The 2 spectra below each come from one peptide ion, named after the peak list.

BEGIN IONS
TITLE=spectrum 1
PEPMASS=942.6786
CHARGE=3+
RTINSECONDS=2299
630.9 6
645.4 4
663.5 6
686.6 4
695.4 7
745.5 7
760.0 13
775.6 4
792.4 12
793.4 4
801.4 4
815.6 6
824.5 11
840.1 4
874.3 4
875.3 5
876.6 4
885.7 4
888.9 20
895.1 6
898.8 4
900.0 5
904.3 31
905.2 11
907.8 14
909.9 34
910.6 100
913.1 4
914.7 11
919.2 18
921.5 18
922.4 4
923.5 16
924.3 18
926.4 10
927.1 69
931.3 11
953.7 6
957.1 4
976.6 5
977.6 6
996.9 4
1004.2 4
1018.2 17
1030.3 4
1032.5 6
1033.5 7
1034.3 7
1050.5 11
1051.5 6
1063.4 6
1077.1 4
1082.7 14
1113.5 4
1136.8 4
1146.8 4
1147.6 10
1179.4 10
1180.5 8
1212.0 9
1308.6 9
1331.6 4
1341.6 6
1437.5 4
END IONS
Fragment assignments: 792.4: y(6), 921.5: y(7), 1050.5: y(8), 1308.6: y(10), 913.1: y(14)^2, 695.4: b(11)^2, 760.0: b(12)^2, 824.5: b(13)^2, 888.9: b(14)^2, 1018.2: b(16)^2, 1082.7: b(17)^2, 645.4: y(5)-18, 1113.5: b(9)-18, 904.3: b(15)-98^2 or y(14)-18^2, 909.9: p-98^3, 793.4: y(6)+i, 922.4: y(7)+i, 1051.5: y(8)+i
Shortlist: {"(pyro)-QAHS(ph)EEEKEEEEEEEEEEEEEK": "99%"}
Calculated mass: 2825.0084 Da; Precursor error: +2.0 ppm

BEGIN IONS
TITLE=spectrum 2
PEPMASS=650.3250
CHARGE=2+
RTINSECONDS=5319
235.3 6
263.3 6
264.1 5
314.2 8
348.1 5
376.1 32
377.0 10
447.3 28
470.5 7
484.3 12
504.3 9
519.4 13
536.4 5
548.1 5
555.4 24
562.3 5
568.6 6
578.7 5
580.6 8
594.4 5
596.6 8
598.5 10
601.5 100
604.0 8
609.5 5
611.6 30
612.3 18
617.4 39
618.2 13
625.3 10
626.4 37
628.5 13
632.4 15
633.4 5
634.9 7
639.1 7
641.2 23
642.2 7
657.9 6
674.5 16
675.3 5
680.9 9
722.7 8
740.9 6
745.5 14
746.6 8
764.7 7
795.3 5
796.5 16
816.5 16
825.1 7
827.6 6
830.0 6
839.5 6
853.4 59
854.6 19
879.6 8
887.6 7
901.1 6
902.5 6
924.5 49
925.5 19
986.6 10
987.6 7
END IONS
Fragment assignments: 314.2: y(2), 484.3: y(4), 555.4: y(5), 626.4: y(6), 796.5: y(8), 853.4: y(9), 924.5: y(10), 519.4: y(11)^2, 263.3: b(2), 376.1: b(3), 447.3: b(4), 504.3: b(5), 674.5: b(7), 745.5: b(8), 816.5: b(9), 887.6: b(10), 986.6: b(11), 601.5: p-98^2, 377.0: b(3)+i, 675.3: b(7)+i, 746.6: b(8)+i, 925.5: y(10)+i, 987.6: b(11)+i
Shortlist: {"DFLAGGIAAAVS(ph)K": "90%"}
Calculated mass: 1298.6272 Da; Precursor error: +6.4 ppm

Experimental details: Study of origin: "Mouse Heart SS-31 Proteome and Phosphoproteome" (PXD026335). The biological material was derived from Mus musculus. Sample conditions: material: heart; extract: phosphopeptide enrichment (Fe-IMAC); method: LTQ Orbitrap Velos, CID ion trap MS/MS. Proteins were digested with trypsin. Tandem mass spectra were obtained by CID. Fragment tolerance: 0.5 m/z.